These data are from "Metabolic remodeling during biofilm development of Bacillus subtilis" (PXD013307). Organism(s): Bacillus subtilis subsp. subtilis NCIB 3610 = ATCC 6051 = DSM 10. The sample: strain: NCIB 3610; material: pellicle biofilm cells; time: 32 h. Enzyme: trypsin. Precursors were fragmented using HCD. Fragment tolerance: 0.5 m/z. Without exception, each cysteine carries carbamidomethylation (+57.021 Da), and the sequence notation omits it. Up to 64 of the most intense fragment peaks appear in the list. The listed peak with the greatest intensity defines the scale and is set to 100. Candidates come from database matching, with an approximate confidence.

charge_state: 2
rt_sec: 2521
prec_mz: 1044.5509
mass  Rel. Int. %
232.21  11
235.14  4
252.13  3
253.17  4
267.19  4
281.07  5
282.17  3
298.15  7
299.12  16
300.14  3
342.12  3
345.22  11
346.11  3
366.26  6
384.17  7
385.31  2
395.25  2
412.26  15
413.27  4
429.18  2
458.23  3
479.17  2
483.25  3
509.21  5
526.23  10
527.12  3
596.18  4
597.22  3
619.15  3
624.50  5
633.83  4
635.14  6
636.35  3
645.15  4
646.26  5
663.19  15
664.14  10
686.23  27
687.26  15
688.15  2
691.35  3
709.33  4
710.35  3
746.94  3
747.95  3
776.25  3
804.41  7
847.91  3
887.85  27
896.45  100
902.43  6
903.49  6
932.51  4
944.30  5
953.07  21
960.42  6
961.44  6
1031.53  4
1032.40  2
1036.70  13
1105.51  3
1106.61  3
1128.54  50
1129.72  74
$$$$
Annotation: 232.21 y2; 298.15 b3; 345.22 y3; 395.25 b4; 458.23 y4; 686.23 y6; 687.26 y6 iso1; 691.35 b7-H2O; 709.33 b7; 746.94 y13++; 902.43 y8; 932.51 a9; 960.42 b9; 1031.53 y9; 1032.40 y9 iso1; 1128.54 y10
Best hit: AIIPSNINHPESEPMIIGR (secure)
Formula: C91H150N26O28S
Source protein: Phosphomethylpyrimidine synthase (thiC, P45740)
Species: Bacillus subtilis
Precursor neutral mass: 2087.087 Da